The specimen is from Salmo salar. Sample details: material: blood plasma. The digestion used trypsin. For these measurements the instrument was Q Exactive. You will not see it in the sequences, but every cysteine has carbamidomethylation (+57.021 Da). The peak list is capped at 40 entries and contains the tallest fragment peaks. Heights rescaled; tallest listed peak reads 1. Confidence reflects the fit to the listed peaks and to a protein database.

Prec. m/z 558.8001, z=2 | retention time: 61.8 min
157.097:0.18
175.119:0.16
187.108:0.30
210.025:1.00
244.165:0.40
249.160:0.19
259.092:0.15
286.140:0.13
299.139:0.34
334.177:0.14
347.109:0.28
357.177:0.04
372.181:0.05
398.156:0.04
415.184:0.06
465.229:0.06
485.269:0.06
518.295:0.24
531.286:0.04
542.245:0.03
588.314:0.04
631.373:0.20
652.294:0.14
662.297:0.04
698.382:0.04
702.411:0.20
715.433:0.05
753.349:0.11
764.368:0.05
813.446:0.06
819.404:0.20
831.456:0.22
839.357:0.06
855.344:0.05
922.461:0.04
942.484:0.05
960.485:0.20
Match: (carb)-IEEALGDKAK
Confidence in the match: leaning
Close rivals: none in contention
Observed mass: 1115.586 Da
Assignments: y(5) 518.295, y(8) 831.456, y(6) 631.373, y(9) 960.485, y(7) 702.411, b(1) 157.097, b(2) 286.140, b(7)-H2O 753.349, y(8)-H2O 813.446, b(3) 415.184, y(9)-H2O 942.484, internal-ALGD 357.177